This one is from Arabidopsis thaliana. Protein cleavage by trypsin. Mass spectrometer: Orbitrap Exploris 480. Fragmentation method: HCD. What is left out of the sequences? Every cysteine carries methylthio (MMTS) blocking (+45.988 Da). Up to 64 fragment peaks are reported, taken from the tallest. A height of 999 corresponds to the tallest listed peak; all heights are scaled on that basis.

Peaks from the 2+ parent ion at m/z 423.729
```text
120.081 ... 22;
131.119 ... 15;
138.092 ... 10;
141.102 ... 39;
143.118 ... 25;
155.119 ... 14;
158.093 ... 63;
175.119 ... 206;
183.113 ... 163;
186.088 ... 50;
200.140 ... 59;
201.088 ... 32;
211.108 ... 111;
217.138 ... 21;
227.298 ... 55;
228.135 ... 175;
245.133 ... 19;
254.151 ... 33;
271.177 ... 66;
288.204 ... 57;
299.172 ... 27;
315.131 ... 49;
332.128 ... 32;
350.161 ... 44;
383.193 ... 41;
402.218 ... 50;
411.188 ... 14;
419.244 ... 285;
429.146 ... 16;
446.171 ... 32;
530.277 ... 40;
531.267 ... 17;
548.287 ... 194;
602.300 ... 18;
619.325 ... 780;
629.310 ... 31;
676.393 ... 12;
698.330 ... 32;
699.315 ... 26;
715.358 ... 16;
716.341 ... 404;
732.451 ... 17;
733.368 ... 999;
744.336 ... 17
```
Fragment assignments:
y6+: 733.368
y5+: 619.325
y6-NH3+: 716.341
y3+: 419.244
y1+: 175.119
y4+: 548.287
b2+: 228.135
b2-NH3+: 211.108
a3+: 271.177
y1-NH3+: 158.093
a2+: 200.140
y2+: 288.204
NA internal: 186.088
y3-NH3+: 402.218
NAE internal: 315.131
y4-H2O+: 530.277
AEM internal: 332.128
NAEM internal: 446.171
AE internal: 201.088
b3+: 299.172
ML-CO internal: 217.138
ML internal: 245.133
y5-NH3+: 602.300
y6-H2O+: 715.358
b4-NH3+: 411.188
Sequences that fit:
1. INAEMLR, probability 0.99
Modified residues: none
Molecular formula: C35H63N11O11S
Theoretical neutral mass: 845.4429 Da
Residues whose order the peaks leave open: none